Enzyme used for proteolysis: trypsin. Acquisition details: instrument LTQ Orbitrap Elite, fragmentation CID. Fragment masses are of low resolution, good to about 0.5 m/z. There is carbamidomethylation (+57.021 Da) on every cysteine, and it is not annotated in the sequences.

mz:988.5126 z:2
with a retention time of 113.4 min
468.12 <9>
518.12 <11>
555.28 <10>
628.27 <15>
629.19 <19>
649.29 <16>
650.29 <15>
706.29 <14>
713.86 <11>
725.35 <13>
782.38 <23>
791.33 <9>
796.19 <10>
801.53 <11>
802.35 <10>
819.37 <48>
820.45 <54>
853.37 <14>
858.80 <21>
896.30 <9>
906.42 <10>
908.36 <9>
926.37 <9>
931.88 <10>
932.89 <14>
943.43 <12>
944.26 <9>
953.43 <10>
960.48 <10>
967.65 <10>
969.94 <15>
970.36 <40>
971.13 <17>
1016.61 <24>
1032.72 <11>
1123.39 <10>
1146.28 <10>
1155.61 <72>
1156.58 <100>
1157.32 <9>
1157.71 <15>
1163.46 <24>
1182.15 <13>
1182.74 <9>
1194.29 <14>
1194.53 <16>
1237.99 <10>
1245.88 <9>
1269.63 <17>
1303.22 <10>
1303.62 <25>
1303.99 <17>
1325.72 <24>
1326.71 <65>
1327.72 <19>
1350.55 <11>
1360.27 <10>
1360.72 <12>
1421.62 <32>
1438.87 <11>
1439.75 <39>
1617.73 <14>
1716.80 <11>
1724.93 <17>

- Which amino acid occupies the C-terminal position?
  Lysine, symbol K.

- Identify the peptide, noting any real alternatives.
  YLMEEFFYAGGLPVVLK
Certainty: firm, 99%

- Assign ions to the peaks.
  555.28 [y5]; 725.35 [y7]; 782.38 [y8]; 853.37 [y9]; 960.48 [b7]; 1016.61 [y10]; 1123.39 [b8]; 1194.53 [b9]; 1421.62 [b12]; 1439.75 [y13]; 1617.73 [b14]; 1716.80 [b15]

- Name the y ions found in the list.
  y5, y7, y8, y9, y10 and y13.

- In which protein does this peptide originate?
  L-arabinonate dehydratase (araD, B5ZZ34, Rhizobium leguminosarum), residues 318 to 334 (other genes whose proteins hold it: 3).

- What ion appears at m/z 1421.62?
  What appears at m/z 1421.62 is b12, namely the first 12 residues (YLMEEFFYAGGL), charge 1+.

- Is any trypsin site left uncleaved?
  No, none.